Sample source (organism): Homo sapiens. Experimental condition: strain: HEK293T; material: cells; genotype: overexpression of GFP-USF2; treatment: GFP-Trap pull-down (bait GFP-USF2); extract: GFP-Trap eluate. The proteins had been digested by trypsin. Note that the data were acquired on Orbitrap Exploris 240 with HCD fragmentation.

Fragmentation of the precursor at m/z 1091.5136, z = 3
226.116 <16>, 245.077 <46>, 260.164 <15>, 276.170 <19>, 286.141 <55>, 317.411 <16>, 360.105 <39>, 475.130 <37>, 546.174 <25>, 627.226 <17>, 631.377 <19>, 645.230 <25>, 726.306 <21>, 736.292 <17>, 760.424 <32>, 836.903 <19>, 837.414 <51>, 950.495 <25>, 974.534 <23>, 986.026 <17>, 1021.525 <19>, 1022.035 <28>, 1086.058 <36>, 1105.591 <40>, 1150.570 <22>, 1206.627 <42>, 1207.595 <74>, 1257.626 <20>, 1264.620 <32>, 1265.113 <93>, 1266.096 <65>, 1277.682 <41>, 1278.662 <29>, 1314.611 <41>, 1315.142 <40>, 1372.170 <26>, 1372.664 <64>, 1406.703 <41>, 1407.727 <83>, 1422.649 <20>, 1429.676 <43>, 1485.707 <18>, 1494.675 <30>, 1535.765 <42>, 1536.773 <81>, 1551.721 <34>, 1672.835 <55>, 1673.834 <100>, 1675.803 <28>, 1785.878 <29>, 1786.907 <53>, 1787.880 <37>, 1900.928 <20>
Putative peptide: none found